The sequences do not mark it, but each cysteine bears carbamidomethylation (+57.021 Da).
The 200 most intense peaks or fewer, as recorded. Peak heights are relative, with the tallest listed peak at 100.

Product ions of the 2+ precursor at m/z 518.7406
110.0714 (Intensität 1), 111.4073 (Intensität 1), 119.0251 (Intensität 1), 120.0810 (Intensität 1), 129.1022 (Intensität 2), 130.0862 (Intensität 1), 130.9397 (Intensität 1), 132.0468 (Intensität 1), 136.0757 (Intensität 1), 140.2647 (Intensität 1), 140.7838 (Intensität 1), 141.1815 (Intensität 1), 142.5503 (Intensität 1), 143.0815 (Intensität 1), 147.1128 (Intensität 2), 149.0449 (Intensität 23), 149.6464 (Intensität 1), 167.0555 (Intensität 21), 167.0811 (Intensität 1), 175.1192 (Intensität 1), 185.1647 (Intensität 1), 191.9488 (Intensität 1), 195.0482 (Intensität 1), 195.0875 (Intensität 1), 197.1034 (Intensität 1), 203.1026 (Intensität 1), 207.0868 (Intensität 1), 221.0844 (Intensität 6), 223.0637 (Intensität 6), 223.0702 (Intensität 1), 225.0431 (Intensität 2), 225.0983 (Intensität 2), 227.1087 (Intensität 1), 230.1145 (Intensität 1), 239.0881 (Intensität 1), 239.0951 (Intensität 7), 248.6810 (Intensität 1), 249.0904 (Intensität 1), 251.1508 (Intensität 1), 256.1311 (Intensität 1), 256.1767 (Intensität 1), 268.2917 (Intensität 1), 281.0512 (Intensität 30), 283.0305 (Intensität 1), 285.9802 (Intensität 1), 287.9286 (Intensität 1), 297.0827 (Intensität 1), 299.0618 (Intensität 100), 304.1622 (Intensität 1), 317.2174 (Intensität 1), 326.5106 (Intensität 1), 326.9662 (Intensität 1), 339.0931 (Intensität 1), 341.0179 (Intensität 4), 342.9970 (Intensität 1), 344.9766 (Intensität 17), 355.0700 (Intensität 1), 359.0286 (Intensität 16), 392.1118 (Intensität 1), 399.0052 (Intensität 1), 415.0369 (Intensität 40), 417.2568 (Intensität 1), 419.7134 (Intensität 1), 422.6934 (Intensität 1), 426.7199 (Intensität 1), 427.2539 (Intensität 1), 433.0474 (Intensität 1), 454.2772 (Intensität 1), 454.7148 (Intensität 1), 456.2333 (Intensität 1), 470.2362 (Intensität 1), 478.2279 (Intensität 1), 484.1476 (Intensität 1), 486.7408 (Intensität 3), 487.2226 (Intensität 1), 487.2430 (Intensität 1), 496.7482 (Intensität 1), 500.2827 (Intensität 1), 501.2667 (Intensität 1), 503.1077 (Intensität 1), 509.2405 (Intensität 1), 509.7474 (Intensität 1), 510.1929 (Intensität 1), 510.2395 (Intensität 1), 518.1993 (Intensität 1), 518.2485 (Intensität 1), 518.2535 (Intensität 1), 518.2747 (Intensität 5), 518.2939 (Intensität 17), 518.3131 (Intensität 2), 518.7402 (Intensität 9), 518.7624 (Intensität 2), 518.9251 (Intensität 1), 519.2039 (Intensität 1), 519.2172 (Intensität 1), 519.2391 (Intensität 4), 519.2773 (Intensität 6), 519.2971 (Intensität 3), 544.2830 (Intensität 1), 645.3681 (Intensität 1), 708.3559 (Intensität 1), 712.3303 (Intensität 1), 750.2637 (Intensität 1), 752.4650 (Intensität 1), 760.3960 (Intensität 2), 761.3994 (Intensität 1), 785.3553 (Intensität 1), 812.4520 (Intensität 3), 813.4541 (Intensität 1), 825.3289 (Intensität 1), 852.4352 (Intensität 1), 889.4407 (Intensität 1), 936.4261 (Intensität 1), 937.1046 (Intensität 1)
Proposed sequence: M(+15.99)EDLDRNK
Confidence in the match: fair, 80%
Observed mass: 1035.467 Da
Fragment matches: y1 = 147.1128; y3 = 417.2568; y5 = 645.3681; y6 = 760.3960; y7 = 889.4407; b3 = 392.1118; y1-H2O = 129.1022; y1-NH3 = 130.0862; b6-CH4SO = 712.3303; a2 = 249.0904; precursor-CH4SO++ = 486.7408; precursor++ = 518.7402; precursor-CH4SO++ iso1 = 487.2430; y6 iso1 = 761.3994

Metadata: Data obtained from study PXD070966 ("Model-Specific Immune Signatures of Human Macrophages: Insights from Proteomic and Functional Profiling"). Sample from Homo sapiens. Digested with trypsin. Instrument: Orbitrap Exploris 480, HCD.